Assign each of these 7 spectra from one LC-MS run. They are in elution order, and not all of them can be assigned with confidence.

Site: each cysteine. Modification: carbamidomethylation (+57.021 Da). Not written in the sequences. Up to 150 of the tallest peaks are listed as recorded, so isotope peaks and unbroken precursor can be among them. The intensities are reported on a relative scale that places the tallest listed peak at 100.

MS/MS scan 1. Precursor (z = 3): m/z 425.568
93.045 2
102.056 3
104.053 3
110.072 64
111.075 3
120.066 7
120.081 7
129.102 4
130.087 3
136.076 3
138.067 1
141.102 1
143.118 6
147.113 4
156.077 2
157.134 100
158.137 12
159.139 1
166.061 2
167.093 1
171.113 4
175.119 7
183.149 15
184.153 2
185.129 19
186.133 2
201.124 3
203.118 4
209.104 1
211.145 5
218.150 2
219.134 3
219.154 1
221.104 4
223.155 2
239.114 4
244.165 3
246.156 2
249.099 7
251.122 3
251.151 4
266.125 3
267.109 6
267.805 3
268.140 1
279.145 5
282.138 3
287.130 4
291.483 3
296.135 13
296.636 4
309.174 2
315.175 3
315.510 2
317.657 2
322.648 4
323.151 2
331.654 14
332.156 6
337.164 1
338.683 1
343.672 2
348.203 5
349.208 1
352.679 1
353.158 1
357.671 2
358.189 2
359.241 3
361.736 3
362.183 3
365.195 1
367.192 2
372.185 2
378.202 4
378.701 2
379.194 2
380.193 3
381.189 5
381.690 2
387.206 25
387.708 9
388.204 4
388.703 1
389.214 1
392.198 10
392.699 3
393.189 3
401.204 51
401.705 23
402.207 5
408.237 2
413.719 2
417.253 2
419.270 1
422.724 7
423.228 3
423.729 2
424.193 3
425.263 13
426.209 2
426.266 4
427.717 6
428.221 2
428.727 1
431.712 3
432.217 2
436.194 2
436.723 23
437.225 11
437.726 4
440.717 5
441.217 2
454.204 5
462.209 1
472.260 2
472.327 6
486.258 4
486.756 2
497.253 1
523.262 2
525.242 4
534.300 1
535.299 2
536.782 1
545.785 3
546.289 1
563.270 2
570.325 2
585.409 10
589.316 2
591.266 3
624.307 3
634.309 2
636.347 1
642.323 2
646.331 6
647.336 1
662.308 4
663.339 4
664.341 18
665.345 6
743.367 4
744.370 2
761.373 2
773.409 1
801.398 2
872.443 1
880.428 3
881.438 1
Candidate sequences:
  ALPIHTSAGHAVT (60%)
What each peak is:
y1-H2O 102.056
immonium H 110.072
immonium H iso1 111.075
y1 120.066
a2 157.134
a2 iso1 158.137
a2 iso2 159.139
b2 185.129
b2 iso1 186.133
y2-H2O 201.124
y2 219.134
int(AGH) 266.125
int(AGHA) 337.164
int(PIH) 348.203
int(PIH) iso1 349.208
int(SAGH) 353.158
int(GHAV) 365.195
y8++ 372.185
y9-H2O++ 431.712
y9-H2O++ iso1 432.217
y9++ 440.717
y9++ iso1 441.217
y10++ 497.253
y11-H2O++ 536.782
y11++ 545.785
y11++ iso1 546.289
y7-H2O 624.307
y7 642.323
y8 743.367
y8 iso1 744.370
y9 880.428
y9 iso1 881.438

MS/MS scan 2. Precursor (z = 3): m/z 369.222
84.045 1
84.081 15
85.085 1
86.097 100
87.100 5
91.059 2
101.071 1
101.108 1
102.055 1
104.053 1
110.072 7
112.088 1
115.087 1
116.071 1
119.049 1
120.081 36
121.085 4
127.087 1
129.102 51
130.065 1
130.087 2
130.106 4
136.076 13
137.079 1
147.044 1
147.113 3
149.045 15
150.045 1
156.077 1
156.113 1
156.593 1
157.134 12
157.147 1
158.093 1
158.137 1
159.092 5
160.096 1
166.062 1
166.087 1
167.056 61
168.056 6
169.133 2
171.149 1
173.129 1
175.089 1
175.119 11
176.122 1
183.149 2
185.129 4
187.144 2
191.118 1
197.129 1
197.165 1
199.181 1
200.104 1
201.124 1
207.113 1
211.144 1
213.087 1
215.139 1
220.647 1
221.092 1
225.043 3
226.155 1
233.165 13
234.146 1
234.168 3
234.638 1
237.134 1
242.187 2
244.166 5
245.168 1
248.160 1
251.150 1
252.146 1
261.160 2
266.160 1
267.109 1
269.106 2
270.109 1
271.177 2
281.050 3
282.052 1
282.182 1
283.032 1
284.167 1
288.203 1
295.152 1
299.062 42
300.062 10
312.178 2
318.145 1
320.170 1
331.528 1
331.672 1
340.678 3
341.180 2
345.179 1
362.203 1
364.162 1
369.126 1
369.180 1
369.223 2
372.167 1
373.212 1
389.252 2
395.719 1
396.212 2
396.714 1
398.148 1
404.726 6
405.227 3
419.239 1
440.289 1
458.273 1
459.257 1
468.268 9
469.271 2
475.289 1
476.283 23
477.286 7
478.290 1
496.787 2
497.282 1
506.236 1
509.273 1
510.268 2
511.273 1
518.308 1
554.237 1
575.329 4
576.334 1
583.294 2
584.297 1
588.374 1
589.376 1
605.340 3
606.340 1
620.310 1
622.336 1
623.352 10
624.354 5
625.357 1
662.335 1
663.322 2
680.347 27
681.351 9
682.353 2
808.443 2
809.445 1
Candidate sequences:
  IAIKPDGVHR (99%)
Modified residues: none
What each peak is:
immonium K-NH3 84.081
immonium K-NH3 iso1 85.085
immonium L/I 86.097
immonium L/I iso1 87.100
immonium K 101.108
immonium H 110.072
immonium R-NH3 112.088
y2++ 156.593
a2 157.134
y1-NH3 158.093
a2 iso1 158.137
y1 175.119
y1 iso1 176.122
b2 185.129
y4++ 234.638
int(PDG) 270.109
y2-NH3 295.152
y2 312.178
y9+++ 331.528
y6-H2O++ 331.672
y6++ 340.678
int(KPD) 341.180
int(PDGV) 369.180
precursor+++ 369.223
y7-H2O++ 395.719
y7-NH3++ 396.212
y7-NH3++ iso1 396.714
y7++ 404.726
y7++ iso1 405.227
y4 468.268
y4 iso1 469.271
y9++ 496.787
int(PDGVH) 506.236
y5 583.294
y5 iso1 584.297
y6-H2O 662.335
y6-NH3 663.322
y6 680.347
y6 iso1 681.351
y6 iso2 682.353
y7 808.443
y7 iso1 809.445

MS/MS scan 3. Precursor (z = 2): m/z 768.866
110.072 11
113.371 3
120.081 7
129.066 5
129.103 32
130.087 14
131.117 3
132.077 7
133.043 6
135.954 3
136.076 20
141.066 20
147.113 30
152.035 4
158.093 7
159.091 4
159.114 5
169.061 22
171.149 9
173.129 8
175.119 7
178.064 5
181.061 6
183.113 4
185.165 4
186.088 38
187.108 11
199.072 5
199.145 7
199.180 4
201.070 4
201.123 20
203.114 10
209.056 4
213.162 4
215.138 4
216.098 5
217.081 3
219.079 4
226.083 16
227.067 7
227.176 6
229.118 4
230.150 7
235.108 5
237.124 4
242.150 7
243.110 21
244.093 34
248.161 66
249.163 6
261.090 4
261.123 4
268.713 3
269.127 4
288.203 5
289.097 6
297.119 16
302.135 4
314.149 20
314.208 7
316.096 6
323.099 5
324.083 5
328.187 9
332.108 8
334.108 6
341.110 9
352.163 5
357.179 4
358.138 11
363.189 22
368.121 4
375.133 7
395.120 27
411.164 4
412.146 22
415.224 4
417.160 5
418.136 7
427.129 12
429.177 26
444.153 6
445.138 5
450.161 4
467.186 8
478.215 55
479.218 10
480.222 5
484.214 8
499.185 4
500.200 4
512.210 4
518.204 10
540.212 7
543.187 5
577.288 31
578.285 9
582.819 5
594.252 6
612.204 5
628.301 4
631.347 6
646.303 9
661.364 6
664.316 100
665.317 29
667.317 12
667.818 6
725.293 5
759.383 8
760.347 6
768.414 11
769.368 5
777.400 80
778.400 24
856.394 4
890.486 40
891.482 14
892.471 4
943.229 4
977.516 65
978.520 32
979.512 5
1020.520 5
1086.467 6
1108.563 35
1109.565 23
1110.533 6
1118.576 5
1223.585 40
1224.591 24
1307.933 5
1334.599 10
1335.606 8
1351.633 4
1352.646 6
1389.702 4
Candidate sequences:
  ANQDMSLLSVDDTK (99%)
Modified residues: none
What each peak is:
y1-H2O 129.103
y1-NH3 130.087
y1 147.113
a2 158.093
int(SV-CO) 159.114
b2-NH3 169.061
int(SL-CO) 173.129
int(SL-H2O) 183.113
b2 186.088
int(SV) 187.108
int(DT-H2O) 199.072
int(LL-CO) 199.180
int(MS-H2O) 201.070
int(SL) 201.123
int(QD-CO) 216.098
int(DT) 217.081
int(MS) 219.079
int(LL) 227.176
y2-H2O 230.150
int(NQ) 243.110
int(QD) 244.093
y2 248.161
y2 iso1 249.163
b3-NH3 297.119
int(SVD) 302.135
b3 314.149
int(SLL) 314.208
int(DMS-H2O) 316.096
int(DDT) 332.108
int(DMS) 334.108
int(NQD) 358.138
y3 363.189
int(QDM) 375.133
b4-H2O 411.164
b4-NH3 412.146
int(SVDD) 417.160
b4 429.177
y4 478.215
y4 iso1 479.218
y4 iso2 480.222
b5-NH3 543.187
y5 577.288
y6-H2O 646.303
y6 664.316
y6 iso1 665.317
y12-H2O++ 667.317
y12-H2O++ iso1 667.818
y7-H2O 759.383
precursor-NH3++ 760.347
y7 777.400
y7 iso1 778.400
b8-NH3 856.394
y8 890.486
y8 iso1 891.482
y9 977.516
y9 iso1 978.520
y10 1108.563
y10 iso1 1109.565
y11 1223.585
y11 iso1 1224.591
y12 1351.633
y12 iso1 1352.646

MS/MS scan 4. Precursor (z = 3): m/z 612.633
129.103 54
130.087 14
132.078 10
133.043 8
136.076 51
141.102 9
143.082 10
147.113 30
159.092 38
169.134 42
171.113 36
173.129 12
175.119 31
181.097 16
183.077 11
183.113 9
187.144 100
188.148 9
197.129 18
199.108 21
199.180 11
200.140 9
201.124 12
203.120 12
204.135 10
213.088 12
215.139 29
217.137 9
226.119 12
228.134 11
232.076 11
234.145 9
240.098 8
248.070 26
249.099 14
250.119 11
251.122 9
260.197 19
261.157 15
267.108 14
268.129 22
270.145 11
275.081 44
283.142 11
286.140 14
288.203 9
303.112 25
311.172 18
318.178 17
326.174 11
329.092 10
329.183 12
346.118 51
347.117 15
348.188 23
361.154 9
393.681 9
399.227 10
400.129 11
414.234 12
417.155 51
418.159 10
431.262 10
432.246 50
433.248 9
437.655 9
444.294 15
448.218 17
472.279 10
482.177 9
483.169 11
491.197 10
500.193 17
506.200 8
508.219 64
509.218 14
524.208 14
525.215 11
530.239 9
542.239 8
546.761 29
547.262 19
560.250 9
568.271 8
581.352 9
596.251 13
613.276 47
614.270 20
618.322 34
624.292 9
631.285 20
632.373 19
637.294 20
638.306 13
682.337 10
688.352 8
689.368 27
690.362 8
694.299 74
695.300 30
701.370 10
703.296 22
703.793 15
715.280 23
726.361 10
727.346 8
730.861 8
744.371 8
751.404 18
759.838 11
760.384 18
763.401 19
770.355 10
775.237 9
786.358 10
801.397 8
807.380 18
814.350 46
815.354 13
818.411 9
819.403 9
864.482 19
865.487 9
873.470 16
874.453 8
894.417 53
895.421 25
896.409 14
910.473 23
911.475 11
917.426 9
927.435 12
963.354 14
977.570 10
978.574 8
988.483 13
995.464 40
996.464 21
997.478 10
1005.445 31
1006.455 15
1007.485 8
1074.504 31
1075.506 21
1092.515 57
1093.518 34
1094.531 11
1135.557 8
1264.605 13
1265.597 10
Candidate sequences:
  TINCAAIPTSLWCSNK (99%)
Modified residues: only the fixed ones
What each peak is:
y1-H2O 129.103
y1-NH3 130.087
immonium C(cam) 133.043
y1 147.113
immonium W 159.092
a2 187.144
a2 iso1 188.148
b2-H2O 197.129
b2 215.139
y2 261.157
int(PTS-H2O) 268.129
int(PTS) 286.140
int(CAA) 303.112
b3-H2O 311.172
b3 329.183
int(NCA) 346.118
y3 348.188
int(IPTS) 399.227
int(NCAA) 417.155
int(NCAA) iso1 418.159
y4-NH3 491.197
y4 508.219
y4 iso1 509.218
b5-H2O 542.239
y9++ 546.761
y9++ iso1 547.262
b5 560.250
b6 631.285
y5 694.299
y5 iso1 695.300
b7-H2O 726.361
b7-NH3 727.346
b7 744.371
y6 807.380
y7 894.417
y7 iso1 895.421
y8 995.464
y8 iso1 996.464
y9-H2O 1074.504
y9-H2O iso1 1075.506
y9 1092.515
y9 iso1 1093.518
y9 iso2 1094.531

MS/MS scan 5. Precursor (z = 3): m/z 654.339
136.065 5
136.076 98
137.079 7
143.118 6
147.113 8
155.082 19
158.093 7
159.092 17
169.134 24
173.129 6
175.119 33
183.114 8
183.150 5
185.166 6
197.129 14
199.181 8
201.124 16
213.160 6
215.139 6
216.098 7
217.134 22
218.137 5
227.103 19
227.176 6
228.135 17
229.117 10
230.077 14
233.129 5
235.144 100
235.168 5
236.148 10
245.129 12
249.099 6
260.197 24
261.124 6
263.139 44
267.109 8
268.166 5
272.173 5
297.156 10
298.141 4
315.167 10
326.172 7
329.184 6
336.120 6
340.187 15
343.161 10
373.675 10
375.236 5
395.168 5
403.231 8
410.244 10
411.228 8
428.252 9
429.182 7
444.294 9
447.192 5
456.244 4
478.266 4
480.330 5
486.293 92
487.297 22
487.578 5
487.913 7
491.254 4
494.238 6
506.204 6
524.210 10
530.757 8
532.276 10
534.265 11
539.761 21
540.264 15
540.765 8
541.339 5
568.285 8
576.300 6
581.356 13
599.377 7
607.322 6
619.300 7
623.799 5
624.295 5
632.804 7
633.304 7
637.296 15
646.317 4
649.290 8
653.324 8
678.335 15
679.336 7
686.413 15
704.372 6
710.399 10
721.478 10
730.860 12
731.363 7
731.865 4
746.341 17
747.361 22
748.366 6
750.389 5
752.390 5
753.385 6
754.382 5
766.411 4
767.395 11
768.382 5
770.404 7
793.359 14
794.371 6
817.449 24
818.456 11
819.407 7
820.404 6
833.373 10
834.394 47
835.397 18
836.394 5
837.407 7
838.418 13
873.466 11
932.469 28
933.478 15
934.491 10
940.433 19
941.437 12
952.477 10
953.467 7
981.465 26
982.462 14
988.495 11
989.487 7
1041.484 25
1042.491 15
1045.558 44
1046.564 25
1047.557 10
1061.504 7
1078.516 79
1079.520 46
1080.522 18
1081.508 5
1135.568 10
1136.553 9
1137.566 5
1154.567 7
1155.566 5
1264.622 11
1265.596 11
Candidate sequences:
  VQSLLN(deam)NIPFSSQEIDR (50%)
  VQSLLNN(deam)IPFSSQEIDR (45%)
What each peak is (best match):
y1-NH3 158.093
y1 175.119
b2 228.135
b3-H2O 297.156
b3-NH3 298.141
b3 315.167
int(QSL) 329.184
int(LN(deam)N) 343.161
y3 403.231
b4-H2O 410.244
b4-NH3 411.228
b4 428.252
int(LLN(deam)N) 456.244
y9-H2O++ 530.757
y4 532.276
y9++ 539.761
y9++ iso1 540.264
y9++ iso2 540.765
b5 541.339
y6 747.361
y6 iso1 748.366
b7-H2O 752.390
b7-NH3 753.385
b7-NH3 iso1 754.382
b7 770.404
y7 834.394
y7 iso1 835.397
y7 iso2 836.394
y8 981.465
y8 iso1 982.462
y9-NH3 1061.504
y9 1078.516
y9 iso1 1079.520
y9 iso2 1080.522

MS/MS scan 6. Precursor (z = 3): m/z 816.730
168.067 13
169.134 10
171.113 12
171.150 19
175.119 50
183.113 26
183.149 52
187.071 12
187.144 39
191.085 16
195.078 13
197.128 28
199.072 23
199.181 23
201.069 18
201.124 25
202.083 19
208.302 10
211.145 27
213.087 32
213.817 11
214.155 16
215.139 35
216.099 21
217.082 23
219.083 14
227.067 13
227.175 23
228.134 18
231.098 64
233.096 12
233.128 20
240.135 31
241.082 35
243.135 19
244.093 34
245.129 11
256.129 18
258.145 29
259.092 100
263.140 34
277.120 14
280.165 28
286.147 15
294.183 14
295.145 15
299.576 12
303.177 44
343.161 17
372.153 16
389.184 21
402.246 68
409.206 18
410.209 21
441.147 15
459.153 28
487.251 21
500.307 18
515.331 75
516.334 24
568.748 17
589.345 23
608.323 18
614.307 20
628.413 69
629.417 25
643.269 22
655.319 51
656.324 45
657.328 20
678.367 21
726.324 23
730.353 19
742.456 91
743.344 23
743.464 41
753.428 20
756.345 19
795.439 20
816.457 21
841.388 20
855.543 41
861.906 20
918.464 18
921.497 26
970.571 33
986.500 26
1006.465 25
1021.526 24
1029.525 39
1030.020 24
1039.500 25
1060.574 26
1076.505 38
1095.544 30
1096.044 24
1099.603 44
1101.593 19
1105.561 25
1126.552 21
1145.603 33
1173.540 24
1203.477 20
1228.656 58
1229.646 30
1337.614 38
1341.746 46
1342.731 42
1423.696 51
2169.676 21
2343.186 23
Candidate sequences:
  EEMSEEDQKLEEDLNLLVQR with an M+1 precursor (99%)
Modified residues: none
What each peak is:
y1 175.119
a2 231.098
b2-H2O 241.082
b2 259.092
y2-NH3 286.147
y2 303.177
int(DLN) 343.161
y3 402.246
b4-H2O 459.153
y4 515.331
y4 iso1 516.334
y5 628.413
y5 iso1 629.417
y6 742.456
y6 iso1 743.464
y7 855.543
y15++ 921.497
y8 970.571
y17++ 1029.525
y17++ iso1 1030.020
y9 1099.603
y10 1228.656
y11 1341.746

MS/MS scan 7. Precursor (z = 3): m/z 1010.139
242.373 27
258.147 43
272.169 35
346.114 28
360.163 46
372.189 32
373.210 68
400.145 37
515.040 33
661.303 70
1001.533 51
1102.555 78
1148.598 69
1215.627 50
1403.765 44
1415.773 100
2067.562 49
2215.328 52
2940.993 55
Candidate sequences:
  DIADGNYATTMGLDGWMLGVLTAGACPEK with an M+1 precursor (60%)
What each peak is:
y2-H2O 258.147
y3 373.210
y6 661.303
y11 1102.555
y12 1215.627

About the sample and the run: The proteins were cleaved with trypsin. Fragment ions were generated by HCD.